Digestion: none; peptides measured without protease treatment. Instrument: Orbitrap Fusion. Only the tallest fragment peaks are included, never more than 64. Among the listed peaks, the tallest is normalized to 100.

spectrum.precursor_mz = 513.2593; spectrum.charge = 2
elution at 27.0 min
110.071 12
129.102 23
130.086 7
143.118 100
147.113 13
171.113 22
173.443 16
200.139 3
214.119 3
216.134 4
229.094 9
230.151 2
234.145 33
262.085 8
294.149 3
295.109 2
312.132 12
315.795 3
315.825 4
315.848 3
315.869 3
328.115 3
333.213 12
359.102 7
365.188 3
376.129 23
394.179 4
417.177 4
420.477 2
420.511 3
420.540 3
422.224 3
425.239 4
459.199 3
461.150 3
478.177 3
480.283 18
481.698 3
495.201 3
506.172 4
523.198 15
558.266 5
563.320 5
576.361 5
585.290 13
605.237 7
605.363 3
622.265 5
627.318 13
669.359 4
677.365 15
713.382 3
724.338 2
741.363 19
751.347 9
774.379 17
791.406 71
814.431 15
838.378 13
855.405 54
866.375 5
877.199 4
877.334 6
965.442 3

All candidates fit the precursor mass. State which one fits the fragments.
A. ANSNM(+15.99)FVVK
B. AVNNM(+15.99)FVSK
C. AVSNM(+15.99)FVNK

B fits best. How many b and y ions does each candidate match? 1 for A, 8 for B and 3 for C.

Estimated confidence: 0.99
Explained peaks:
129.102	y1-18
130.086	y1-17
143.118	a2
147.113	y1
171.113	b2
214.119	internal VN
216.134	y2-18
229.094	internal NN
234.145	y2
262.085	internal NM(+15.99)
333.213	y3
376.129	internal NNM(+15.99)
394.179	internal M(+15.99)FV
480.283	y4
523.198	internal NNM(+15.99)F
563.320	y5-64
627.318	y5
677.365	y6-64
724.338	y6-17
741.363	y6
791.406	y7-64
838.378	y7-17
855.405	y7